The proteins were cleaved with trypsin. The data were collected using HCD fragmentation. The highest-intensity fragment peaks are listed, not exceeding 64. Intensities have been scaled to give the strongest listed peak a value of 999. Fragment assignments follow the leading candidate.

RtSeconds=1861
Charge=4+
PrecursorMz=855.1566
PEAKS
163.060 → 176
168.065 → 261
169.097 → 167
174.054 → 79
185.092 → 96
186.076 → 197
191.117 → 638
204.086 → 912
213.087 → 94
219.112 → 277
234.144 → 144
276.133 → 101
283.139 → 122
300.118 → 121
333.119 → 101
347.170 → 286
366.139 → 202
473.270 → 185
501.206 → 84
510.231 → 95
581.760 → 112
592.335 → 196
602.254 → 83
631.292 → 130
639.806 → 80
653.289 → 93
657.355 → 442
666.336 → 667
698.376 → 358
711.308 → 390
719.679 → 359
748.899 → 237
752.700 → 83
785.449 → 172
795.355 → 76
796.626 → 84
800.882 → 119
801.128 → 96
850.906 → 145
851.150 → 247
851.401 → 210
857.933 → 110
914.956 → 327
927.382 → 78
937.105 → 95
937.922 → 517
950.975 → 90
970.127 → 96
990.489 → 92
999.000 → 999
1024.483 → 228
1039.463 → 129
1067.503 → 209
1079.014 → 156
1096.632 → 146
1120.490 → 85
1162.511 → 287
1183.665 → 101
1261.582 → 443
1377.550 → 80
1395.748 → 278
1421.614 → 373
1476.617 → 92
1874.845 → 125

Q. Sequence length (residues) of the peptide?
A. It has 31 residues.

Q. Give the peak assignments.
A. 169.10 int. PA; 185.09 int. SP; 191.12 a2; 213.09 int. PD; 219.11 b2; 234.14 y2; 276.13 int. FQ; 283.14 int. PAN; 300.12 int. PDS; 333.12 int. NW[+31.9898]; 347.17 b3; 473.27 y5; 501.21 int. PANW[+31.9898]; 510.23 b4; 581.76 b10^2+; 592.34 y12^2+; 602.25 int. PANW[+31.9898]T; 631.29 b11^2+; 657.36 y7; 666.34 y19^3+; 698.38 y14^2+; 711.31 b12^2+; 719.68 y20^3+; 748.90 y15^2+; 752.70 y21^3+; 785.45 y8; 795.36 b14^2+; 850.91 prec-NH3^4+; 851.15 prec-NH3^4+ 13C; 851.40 prec-NH3^4+ 13C2; 857.93 y16^2+; 914.96 y17^2+; 937.11 y26^3+; 970.13 y27^3+; 990.49 y19-NH3^2+; 999.00 y19^2+; 1024.48 y28^3+; 1079.01 y20^2+; 1096.63 y11; 1162.51 b10; 1183.67 y12; 1261.58 b11; 1395.75 y14; 1421.61 b12

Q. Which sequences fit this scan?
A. AFQYVETHGEVC[+57.0215]PANW[+31.9898]TPDSPTIKPSPAASK, probability 90%

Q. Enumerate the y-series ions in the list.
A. y2, y5, y7, y8, y11, y12, y14, y15, y16, y17, y19, y20, y21, y26, y27 and y28.

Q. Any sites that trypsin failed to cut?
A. No missed sites.

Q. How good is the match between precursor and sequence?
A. The m/z should be 855.1569 in theory, so the error is -0.3 ppm.